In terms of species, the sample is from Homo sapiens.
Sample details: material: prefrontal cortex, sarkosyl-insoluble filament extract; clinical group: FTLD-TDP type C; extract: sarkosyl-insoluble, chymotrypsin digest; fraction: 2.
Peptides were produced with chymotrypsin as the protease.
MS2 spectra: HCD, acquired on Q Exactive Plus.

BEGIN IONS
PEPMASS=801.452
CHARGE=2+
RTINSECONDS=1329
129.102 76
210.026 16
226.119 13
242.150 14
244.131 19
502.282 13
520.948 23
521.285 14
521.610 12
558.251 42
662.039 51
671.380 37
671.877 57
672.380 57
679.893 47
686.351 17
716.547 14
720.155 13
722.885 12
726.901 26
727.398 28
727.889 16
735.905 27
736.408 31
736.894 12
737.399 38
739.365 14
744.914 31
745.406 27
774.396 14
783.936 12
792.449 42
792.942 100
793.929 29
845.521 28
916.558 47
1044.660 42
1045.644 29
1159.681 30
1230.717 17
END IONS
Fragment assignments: 845.521 is y7, 916.558 is y8, 1044.660 is y9, 1159.681 is y10, 1230.717 is y11, 679.893 is y12 2+, 737.399 is y13 2+, 244.131 is b2, 558.251 is b5, 686.351 is b6, 671.877 is b12 2+, 735.905 is b13 2+, 242.150 is y2-H2O, 671.380 is y12-NH3 2+, 226.119 is b2-H2O, 726.901 is b13-H2O 2+, 727.398 is b13-NH3 2+, 792.449 is parent-H2O 2+, 792.942 is parent-NH3 2+, 672.380 is b12 2+ 13C, 736.408 is b13 2+ 13C
Putative peptide: KDQADKASTRLKQL 99%
Bond coverage: 9 of 13
Source protein: Myosin-9 (MYH9, P35579)
Location: 1862-1875